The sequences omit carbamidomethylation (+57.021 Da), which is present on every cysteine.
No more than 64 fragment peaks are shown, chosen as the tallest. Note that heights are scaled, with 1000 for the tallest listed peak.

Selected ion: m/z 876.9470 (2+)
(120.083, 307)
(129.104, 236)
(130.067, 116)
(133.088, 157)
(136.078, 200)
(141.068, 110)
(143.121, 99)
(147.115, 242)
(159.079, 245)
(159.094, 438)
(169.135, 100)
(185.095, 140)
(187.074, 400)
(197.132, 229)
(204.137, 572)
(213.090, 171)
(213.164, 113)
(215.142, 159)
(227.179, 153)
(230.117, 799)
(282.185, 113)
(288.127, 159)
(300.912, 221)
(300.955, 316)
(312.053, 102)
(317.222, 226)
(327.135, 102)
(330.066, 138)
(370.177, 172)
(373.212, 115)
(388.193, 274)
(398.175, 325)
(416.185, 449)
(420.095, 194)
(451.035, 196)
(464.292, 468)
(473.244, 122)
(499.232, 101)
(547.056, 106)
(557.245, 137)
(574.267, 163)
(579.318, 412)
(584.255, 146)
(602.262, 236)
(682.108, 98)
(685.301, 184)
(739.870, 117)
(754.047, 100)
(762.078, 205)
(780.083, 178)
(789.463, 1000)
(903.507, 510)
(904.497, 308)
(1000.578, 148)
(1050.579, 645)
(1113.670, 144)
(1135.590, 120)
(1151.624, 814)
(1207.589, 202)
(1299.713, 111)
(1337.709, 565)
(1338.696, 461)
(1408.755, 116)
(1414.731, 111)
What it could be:
1. GETGAWTFNPIDFLGK (0.99)
PTMs: none; Molecular formula: C82H117N19O24; Calculated monoisotopic mass: 1751.8519 Da; Precursor mass error: +15.7 ppm; Share of listed intensity explained: 61%; Backbone bonds with an ion: 13 of 15; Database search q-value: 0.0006; Protein: Carbonic anhydrase (BTBSAS_10144, A0A1D2KNE6); Order not shown by the fragments: G1-E2, P10-I11
Annotated peaks:
- y(7), 789.463
- y(10), 1151.624
- int(TGA), 230.117
- y(9), 1050.579
- y(2), 204.137
- y(11), 1337.709
- y(8), 903.507
- y(4), 464.292
- b(5), 416.185
- imm W, 159.094
- y(5), 579.318
- b(2), 187.074
- b(5)-18, 398.175
- imm F, 120.083
- a(2), 159.079
- y(1), 147.115
- b(6), 602.262
- y(1)-18, 129.104
- y(3), 317.222
- b(7)-18, 685.301
- a(6), 574.267
- b(3), 288.127
- b(6)-18, 584.255
- int(PIDF), 473.244
- y(12), 1408.755
- b(4)-18, 327.135

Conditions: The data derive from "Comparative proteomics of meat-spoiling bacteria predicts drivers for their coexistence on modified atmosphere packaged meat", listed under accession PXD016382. Experimental condition: material: bacterial cells; medium: meat simulation medium; time: exponential growth phase. Proteolysis was carried out with trypsin. The mass spectrometer used was Q Exactive HF-X, with HCD as the fragmentation method.